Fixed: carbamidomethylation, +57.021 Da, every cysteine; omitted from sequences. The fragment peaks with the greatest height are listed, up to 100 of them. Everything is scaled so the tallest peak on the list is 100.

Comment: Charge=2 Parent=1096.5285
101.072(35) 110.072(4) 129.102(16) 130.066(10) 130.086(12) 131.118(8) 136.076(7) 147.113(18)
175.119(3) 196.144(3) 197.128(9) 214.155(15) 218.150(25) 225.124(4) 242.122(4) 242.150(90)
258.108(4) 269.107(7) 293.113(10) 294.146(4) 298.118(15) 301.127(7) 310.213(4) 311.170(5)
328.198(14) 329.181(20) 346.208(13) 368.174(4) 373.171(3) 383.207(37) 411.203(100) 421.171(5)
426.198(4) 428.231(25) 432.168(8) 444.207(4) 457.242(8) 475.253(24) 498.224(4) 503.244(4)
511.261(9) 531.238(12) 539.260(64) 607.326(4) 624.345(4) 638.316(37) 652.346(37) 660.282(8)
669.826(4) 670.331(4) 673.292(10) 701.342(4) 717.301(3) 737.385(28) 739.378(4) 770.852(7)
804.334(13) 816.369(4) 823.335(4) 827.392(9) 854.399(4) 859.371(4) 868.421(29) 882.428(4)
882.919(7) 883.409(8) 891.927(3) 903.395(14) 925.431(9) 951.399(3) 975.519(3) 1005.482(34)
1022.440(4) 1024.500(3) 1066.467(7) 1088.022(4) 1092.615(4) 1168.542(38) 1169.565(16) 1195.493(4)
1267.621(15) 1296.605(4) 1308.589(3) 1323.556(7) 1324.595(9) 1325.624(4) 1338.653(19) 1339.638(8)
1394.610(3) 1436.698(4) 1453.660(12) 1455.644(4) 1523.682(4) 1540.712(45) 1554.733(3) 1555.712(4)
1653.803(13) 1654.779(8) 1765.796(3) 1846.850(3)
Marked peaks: 147.113 (y1), 218.150 (y2), 346.208 (y3), 475.253 (y4), 638.316 (y5), 737.385 (y6), 868.421 (y7), 1005.482 (y8), 1168.542 (y9), 1267.621 (y10), 1338.653 (y11), 669.826 (y11²⁺), 1453.660 (y12), 1540.712 (y13), 770.852 (y13²⁺), 1653.803 (y14), 827.392 (y14²⁺), 298.118 (b2), 411.203 (b3), 539.260 (b4), 652.346 (b5), 739.378 (b6), 854.399 (b7), 925.431 (b8), 1024.500 (b9), 1554.733 (b13), 1846.850 (b15), 129.102 (y1-H2O), 130.086 (y1-NH3), 328.198 (y3-H2O), 329.181 (y3-NH3), 457.242 (y4-H2O), 1523.682 (y13-NH3), 882.428 (y15-H2O²⁺), 882.919 (y15-NH3²⁺), 1169.565 (b10-H2O), 383.207 (a3), 1088.022 (precursor-NH3²⁺), 214.155 (int. IQ-CO), 242.150 (int. IQ), 258.108 (int. EQ), 269.107 (int. HM), 293.113 (int. YE), 368.174 (int. HMV), 373.171 (int. SDAV), 421.171 (int. YEQ), 428.231 (int. WIQ), 432.168 (int. YHM), 444.207 (int. QISD), 531.238 (int. VYHM), 101.072 (imm(Q)), 110.072 (imm(H)), 136.076 (imm(Y)), 670.331 (y11²⁺ 13C)
Rank 1: [-17.0265]-QWIQISDAVYHMVYEQAK
P(correct): 99%
Alternative assignments: none in contention
Monoisotopic mass: 2191.0408 Da | Precursor error: +0.7 ppm | Matched intensity: 80% | Cleavages seen: 16 of 17 | From protein: Protein Niban 2 (NIBAN2, Q96TA1) | Taxon: Homo sapiens | Observed mass: 2191.042 Da

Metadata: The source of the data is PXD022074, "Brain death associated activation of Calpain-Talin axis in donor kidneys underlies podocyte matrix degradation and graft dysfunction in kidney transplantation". Taxon: Homo sapiens. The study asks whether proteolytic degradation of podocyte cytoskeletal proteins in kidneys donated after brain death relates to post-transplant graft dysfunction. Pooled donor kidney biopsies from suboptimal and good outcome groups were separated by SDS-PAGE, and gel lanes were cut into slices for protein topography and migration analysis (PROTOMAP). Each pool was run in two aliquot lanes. The sample: run type: fraction series; material: kidney cortex biopsy, pooled; fraction: gel slice 08. Digestion of the proteins employed trypsin. Source instrument: Q Exactive HF.